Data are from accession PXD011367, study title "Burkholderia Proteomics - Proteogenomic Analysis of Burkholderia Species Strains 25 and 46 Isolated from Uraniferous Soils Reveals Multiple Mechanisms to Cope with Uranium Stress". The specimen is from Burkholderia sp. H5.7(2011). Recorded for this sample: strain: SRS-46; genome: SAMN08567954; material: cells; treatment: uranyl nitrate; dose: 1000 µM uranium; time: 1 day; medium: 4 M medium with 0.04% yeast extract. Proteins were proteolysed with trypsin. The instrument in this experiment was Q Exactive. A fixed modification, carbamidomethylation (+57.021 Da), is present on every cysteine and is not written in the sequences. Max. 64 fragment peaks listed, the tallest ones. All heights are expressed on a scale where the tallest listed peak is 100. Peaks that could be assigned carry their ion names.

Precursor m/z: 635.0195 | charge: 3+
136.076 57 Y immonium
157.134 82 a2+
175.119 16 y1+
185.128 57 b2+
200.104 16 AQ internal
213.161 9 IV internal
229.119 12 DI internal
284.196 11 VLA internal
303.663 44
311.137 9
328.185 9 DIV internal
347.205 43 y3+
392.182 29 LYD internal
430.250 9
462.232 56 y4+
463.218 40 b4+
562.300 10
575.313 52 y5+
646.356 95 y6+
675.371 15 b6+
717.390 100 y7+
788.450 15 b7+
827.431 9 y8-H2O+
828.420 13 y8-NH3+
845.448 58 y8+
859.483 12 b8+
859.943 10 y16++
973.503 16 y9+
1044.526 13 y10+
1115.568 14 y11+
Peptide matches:
1) ALYDIVLAAQQAAIDATR: 99%
Modifications: none; Theoretical neutral mass: 1902.0211 Da; Precursor error: +8.2 ppm; Explained intensity: 92%; Neutral mass: 1902.037 Da; Order not fixed by the main ion series: A1-L2, Y3-D4, I5-V6, A16-T17